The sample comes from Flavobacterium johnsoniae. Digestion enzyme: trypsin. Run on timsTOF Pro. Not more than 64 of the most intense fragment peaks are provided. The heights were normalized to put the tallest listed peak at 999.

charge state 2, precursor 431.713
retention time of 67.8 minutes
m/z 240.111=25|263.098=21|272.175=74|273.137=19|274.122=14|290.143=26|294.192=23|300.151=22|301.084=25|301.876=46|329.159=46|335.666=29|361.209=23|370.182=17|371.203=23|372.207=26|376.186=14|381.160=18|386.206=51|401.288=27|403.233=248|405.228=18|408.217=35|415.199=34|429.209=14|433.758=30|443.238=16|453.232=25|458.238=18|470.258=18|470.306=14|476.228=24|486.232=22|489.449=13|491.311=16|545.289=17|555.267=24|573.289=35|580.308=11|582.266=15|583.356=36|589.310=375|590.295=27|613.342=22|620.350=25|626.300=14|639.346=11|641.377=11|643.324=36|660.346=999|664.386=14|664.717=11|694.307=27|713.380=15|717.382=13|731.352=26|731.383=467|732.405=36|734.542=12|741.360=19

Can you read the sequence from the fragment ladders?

Precursor m/z = 431.713, charge = 2+, neutral mass = 861.411 Da.

y series, C-terminal residue first, counted from water plus a proton (19.018):
y2 290.143: +271.125 = a gap consistent with D + R
y3 403.233: +113.090 = L/I
y4 589.310: +186.077 = W
y5 660.346: +71.036 = A
y6 731.383: +71.037 = A
Subtract the last y ion from the whole peptide (MH+): 131.04 = M

Reading the b ions from the N-terminus, with a proton (1.007) as the start:
b(n) 274.122: +273.115 = a gap consistent with C(+57.02) + L/I, or S + W
b(n) 573.289: +299.167 = a gap consistent with L/I + W
End of the b ladder to MH+ - H2O: 271.12 = a gap consistent with D + R

From these steps alone: MAAWL[271.125 Da]. Any L could be I.

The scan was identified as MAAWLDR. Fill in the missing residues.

DR weighs 271.128, for the gap of 271.125.
The whole peptide comes to 861.417 Da, against 861.411 measured.

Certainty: 0.98
Peak labels: 274.122 (b3); 290.143 (y2); 329.159 (internal AAW); 386.206 (y3-NH3); 403.233 (y3); 415.199 (internal WLD); 486.232 (internal AWLD); 545.289 (a5); 573.289 (b5); 589.310 (y4); 643.324 (y5-NH3); 660.346 (y5); 713.380 (y6-H2O); 731.383 (y6)